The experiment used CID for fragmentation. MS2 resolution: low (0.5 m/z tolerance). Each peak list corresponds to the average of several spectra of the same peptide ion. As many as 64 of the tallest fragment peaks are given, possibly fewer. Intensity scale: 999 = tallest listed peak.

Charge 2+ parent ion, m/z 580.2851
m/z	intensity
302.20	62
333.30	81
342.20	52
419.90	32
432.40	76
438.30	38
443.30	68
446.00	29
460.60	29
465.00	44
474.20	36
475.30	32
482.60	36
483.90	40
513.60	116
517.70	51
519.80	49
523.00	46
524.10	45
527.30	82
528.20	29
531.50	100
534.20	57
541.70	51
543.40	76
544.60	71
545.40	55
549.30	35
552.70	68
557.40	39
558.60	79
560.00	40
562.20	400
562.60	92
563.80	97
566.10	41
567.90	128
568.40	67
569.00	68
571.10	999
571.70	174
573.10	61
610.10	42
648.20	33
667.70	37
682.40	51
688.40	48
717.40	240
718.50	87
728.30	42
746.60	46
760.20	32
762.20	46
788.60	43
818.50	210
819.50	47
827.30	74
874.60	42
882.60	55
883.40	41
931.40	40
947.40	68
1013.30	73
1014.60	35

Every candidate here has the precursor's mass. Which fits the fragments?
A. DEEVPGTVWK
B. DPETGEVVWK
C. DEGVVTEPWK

It's B: DPETGEVVWK.

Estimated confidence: confident, 99%
Annotation:
571.10  parent-H2O++
717.40  y6+
818.50  y7+
531.50  y4+
718.50  y6+ isotope
333.30  y2+
432.40  y3+
827.30  b8+
443.30  b4+
342.20  b3+
819.50  y7+ isotope
728.30  b7+